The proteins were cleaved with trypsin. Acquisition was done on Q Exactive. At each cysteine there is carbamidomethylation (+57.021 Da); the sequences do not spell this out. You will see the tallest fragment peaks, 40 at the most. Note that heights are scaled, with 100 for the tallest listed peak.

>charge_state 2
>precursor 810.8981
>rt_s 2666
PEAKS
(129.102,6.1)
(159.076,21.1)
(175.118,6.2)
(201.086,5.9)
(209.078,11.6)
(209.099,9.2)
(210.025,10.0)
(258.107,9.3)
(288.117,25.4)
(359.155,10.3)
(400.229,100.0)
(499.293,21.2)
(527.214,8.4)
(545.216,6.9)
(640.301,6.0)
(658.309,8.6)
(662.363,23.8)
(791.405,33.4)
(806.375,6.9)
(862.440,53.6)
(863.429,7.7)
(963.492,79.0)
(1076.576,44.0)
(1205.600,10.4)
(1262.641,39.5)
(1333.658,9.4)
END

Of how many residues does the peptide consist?
Number of residues: 16.

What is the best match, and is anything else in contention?
1. TGEAGELTAEYVPAGR [0.99]

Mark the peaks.
b2	159.08
y1	175.12
internal EA	201.09
internal GEA	258.11
b3	288.12
b4	359.16
y4	400.23
y5	499.29
b6-H2O	527.21
b6	545.22
b7-H2O	640.30
b7	658.31
y6	662.36
y7	791.41
y8	862.44
y9	963.49
y10	1076.58
y11	1205.60
y12	1262.64
y13	1333.66